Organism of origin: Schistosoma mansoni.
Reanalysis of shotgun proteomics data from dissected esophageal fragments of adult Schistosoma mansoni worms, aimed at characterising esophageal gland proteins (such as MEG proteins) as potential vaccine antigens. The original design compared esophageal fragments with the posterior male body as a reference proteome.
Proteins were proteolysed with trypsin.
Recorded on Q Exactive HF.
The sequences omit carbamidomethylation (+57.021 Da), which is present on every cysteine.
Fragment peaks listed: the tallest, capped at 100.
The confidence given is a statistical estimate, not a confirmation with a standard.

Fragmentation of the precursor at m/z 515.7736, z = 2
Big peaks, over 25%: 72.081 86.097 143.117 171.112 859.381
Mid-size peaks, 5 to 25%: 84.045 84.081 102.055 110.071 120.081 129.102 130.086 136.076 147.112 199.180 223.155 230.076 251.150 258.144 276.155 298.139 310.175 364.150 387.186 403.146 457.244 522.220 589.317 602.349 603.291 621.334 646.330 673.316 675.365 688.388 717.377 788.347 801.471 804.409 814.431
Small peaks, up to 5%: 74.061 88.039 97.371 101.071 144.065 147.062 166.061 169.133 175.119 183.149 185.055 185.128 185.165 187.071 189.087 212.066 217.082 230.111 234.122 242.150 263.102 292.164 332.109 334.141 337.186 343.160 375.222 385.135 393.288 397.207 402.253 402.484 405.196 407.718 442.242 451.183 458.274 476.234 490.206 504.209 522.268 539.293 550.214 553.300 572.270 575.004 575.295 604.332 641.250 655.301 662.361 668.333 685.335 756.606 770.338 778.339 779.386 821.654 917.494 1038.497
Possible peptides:
1. DNIVLAEEK (confident, 99%)
PTMs: none | Theoretical neutral mass: 1029.5342 Da | Precursor mass error: -1.5 ppm | Matched intensity: 34% | Backbone bonds with an ion: 7 of 8 | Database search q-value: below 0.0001 | Protein match: Adenosine kinase (Smp_008360, A0A3Q0KC34) | Protein positions: 36-44 | Protein's organism: Schistosoma mansoni | Order not fixed by the main ion series: D1-N2
Explained peaks: y1 (147.112) | y2 (276.155) | y3 (405.196) | y4 (476.234) | y5 (589.317) | y6 (688.388) | y7 (801.471) | b2 (230.076) | b3 (343.160) | y1-H2O (129.102) | y1-NH3 (130.086) | y2-H2O (258.144) | y3-H2O (387.186) | b2-H2O (212.066) | a1 (88.039) | immonium V (72.081) | immonium E-H2O (84.045) | immonium K-NH3 (84.081) | immonium L/I (86.097) | immonium E (102.055)
Probable second peptide in the scan: AVADTDFYK, 2+, precursor 515.25. Ions: b2 (171.112) | b3 (242.150) | y2 (310.175) | y3 (457.244) | y4 (572.270) | y5 (673.316) | y6 (788.347) | y7 (859.381)